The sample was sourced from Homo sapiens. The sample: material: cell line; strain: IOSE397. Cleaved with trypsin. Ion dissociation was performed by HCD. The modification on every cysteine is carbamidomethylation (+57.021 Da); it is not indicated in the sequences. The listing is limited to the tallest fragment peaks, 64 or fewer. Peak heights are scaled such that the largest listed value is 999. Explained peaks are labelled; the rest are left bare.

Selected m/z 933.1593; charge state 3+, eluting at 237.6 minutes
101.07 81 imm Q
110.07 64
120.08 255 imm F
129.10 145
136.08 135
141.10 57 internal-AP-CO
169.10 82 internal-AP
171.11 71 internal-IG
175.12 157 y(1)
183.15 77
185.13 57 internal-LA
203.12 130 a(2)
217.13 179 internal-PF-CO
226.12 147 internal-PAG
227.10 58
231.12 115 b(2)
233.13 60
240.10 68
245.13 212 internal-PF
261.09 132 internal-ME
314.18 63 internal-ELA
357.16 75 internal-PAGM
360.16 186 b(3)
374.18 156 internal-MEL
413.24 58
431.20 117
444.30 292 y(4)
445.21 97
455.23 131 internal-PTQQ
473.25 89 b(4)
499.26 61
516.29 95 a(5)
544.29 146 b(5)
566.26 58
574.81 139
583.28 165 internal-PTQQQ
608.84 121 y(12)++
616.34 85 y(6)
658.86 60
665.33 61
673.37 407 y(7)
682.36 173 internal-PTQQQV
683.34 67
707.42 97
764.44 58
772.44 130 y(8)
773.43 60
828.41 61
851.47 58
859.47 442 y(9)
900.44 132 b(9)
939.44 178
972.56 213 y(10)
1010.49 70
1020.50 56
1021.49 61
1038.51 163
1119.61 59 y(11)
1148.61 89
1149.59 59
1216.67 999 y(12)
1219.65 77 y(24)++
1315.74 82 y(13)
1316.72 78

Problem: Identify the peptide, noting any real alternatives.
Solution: {"VMELAPAGMPTQQQVPFLSVGGDIGVR": "99%"}